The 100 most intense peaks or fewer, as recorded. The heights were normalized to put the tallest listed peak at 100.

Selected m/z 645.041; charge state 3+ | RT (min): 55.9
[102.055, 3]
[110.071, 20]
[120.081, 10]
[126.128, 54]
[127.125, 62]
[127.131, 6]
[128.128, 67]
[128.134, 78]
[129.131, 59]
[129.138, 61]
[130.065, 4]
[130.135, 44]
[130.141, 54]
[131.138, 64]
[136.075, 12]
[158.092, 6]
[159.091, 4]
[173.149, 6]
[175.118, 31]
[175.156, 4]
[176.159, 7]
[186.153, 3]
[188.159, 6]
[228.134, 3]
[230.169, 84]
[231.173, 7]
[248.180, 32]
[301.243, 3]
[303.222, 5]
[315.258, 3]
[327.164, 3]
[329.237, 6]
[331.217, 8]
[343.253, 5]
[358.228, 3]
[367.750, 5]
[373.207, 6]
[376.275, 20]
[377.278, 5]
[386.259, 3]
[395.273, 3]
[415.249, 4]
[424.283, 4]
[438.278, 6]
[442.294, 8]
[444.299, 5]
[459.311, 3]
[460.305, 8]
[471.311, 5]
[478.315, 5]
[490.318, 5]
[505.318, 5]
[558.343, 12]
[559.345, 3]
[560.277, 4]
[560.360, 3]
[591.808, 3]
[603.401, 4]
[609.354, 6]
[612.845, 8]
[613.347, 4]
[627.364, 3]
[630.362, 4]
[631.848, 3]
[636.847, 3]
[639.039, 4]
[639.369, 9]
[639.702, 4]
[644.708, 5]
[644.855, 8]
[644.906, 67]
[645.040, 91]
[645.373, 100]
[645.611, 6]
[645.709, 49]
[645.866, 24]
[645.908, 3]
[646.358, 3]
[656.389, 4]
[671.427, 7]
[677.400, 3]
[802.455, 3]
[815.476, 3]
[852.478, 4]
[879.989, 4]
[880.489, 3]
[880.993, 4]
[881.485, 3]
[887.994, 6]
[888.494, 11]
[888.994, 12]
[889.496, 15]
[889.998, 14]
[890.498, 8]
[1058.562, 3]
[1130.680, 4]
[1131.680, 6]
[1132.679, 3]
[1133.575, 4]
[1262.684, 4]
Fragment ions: imm. E = 102.055; reporter = 126.128; reporter = 127.125; reporter = 127.131; reporter = 128.128; reporter = 128.134; reporter = 129.131; reporter = 129.138; reporter = 130.135; reporter = 130.141; reporter = 131.138; y1-NH3 = 158.092; y1 = 175.118; cleaved tag = 230.169; cleaved tag isotope = 231.173; a1 = 303.222; b1 = 331.217; y5 2+ = 438.278; b2 = 444.299; b3 = 558.343; b3 isotope = 559.345; y9 2+ = 631.848; parent-H2O 3+ = 639.039; parent-NH3 3+ = 639.369; parent-NH3 3+ isotope = 639.702; parent 3+ = 645.040; parent 3+ isotope = 645.373; parent 3+ 2nd isotope = 645.709; b4 = 671.427; b6 = 815.476; b8 = 1058.562; y9 = 1262.684
Best candidate: [TMT6plex]-TLNLSGNELK[TMT6plex]TER
Assignment confidence: firm
PTMs: a TMT 6/10/11-plex tag on the N-terminus and a TMT 6/10/11-plex tag on K10; Intensity explained: 67%; Bond coverage: 7 of 12; Species: Mus musculus

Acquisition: Biological source: Mus musculus. Sample conditions: material: CD4+ T cell blasts; extract: streptavidin affinity purification; mixed: p110δ-AviTag vs control pull-down, unstimulated vs TCR-stimulated. Cleavage enzyme: trypsin. Run on Q Exactive Plus, fragmented with HCD.